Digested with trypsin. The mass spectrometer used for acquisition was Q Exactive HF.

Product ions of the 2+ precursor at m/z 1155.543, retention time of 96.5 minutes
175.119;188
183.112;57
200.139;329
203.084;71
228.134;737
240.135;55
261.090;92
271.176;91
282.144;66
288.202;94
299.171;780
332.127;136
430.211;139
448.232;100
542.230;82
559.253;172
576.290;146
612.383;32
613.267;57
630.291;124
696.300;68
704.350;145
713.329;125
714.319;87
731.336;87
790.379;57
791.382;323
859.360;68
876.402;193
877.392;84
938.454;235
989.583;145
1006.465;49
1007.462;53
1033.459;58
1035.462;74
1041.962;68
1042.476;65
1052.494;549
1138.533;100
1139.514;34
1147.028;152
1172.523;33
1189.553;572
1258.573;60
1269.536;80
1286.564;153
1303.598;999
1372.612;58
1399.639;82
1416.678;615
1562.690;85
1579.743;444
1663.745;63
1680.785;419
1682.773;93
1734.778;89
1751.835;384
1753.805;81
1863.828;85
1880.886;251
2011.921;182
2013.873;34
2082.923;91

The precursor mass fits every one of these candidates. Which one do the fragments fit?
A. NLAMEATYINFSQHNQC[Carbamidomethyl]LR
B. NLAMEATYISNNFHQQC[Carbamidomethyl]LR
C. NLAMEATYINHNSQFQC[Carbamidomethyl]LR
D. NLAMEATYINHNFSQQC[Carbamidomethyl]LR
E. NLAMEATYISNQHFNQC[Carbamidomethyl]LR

It is D, NLAMEATYINHNFSQQC[Carbamidomethyl]LR. b and y ions that find a matching peak: 25 for A, 24 for B, 28 for C, 30 for D and 23 for E.

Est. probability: 99%
Interpreted peaks: 175.119 (y1) | 200.139 (a2) | 203.084 (internal AM) | 228.134 (b2) | 261.090 (internal ME) | 271.176 (a3) | 282.144 (b3-NH3) | 288.202 (y2) | 299.171 (b3) | 332.127 (internal AME) | 430.211 (b4) | 448.232 (y3) | 542.230 (b5-NH3) | 559.253 (b5) | 576.290 (y4) | 613.267 (b6-NH3) | 630.291 (b6) | 704.350 (y5) | 713.329 (b7-H2O) | 714.319 (b7-NH3) | 731.336 (b7) | 790.379 (y12++) | 791.382 (y6) | 876.402 (y14++) | 938.454 (y7) | 1006.465 (y16++) | 1033.459 (y17-NH3++) | 1035.462 (y8-NH3) | 1041.962 (y17++) | 1052.494 (y8) | 1147.028 (precursor-NH3++) | 1172.523 (y9-NH3) | 1189.553 (y9) | 1258.573 (b11) | 1286.564 (y10-NH3) | 1303.598 (y10) | 1372.612 (b12) | 1399.639 (y11-NH3) | 1416.678 (y11) | 1562.690 (y12-NH3) | 1579.743 (y12) | 1663.745 (y13-NH3) | 1680.785 (y13) | 1734.778 (b15) | 1751.835 (y14) | 1863.828 (y15-NH3) | 1880.886 (y15) | 2011.921 (y16) | 2082.923 (y17)